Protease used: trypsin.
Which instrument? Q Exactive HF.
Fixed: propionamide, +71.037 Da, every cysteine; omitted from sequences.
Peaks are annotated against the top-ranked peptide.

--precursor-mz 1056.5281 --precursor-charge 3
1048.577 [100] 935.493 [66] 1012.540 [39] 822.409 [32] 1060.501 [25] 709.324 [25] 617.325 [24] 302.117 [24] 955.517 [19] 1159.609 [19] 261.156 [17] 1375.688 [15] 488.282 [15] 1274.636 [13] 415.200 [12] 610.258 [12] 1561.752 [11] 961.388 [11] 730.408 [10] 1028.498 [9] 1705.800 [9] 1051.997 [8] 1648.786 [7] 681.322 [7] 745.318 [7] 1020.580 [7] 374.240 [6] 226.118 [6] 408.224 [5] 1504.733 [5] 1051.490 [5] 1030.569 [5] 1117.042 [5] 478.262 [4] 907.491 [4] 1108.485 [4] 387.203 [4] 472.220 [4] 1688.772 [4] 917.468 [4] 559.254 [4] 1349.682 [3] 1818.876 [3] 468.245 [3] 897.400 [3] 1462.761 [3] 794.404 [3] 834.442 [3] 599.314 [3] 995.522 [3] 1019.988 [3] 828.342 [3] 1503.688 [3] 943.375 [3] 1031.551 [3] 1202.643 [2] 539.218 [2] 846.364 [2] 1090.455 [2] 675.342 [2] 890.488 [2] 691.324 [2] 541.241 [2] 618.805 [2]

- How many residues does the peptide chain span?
  The peptide has 31 residues.

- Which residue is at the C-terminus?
  Lysine (K).

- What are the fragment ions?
  261.156 -> y2 +NK, 374.240 -> y3 +L, 488.282 -> y4 +N, 617.325 -> y5 +E, 730.408 -> y6 +I, 955.517 -> y8 +PQ, 478.262 -> y8^2, 1012.540 -> y9 +G, 1159.609 -> y10 +F, 1274.636 -> y11 +D, 1375.688 -> y12 +T, 1504.733 -> y13 +E, 1561.752 -> y14 +G, 1648.786 -> y15 +S, 1705.800 -> y16 +G, 1818.876 -> y17 +L, 1060.501 -> y20^2 +PGM(ox), 1117.042 -> y21^2 +L, 539.218 -> b6, 610.258 -> b7 +A, 709.324 -> b8 +V, 822.409 -> b9 +L, 935.493 -> b10 +L, 468.245 -> b10^2, 1048.577 -> b11 +L, 1202.643 -> b13 +PG, 1349.682 -> b14 +M(ox), 675.342 -> b14^2, 1462.761 -> b15 +L, 599.314 -> y5-H2O, 995.522 -> y9-NH3, 1688.772 -> y16-NH3, 1028.498 -> y20-CH4SO^2, 1051.490 -> y20-H2O^2, 1051.997 -> y20-NH3^2, 1030.569 -> b11-H2O, 1020.580 -> a11, 226.118 -> internal PQ, 302.117 -> internal PGM(ox), 415.200 -> internal LPGM(ox), 472.220 -> internal PGM(ox)LG, 559.254 -> internal PGM(ox)LGS

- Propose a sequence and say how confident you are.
  TGGGEHAVLLLPGM(ox)LGSGETDFGPQIENLNK
Confidence: 0.99
Alternative assignments: none

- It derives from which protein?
  Biphenyl hydrolase like (BPHL, F1MFG7), residues 68 to 98.

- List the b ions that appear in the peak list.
  b6, b7, b8, b9, b10, b11, b13, b14 and b15.

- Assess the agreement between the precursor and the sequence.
  Theory gives m/z 1056.5274; the error is then +0.6 ppm.

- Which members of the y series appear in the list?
  y2, y3, y4, y5, y6, y8, y9, y10, y11, y12, y13, y14, y15, y16, y17, y20 and y21.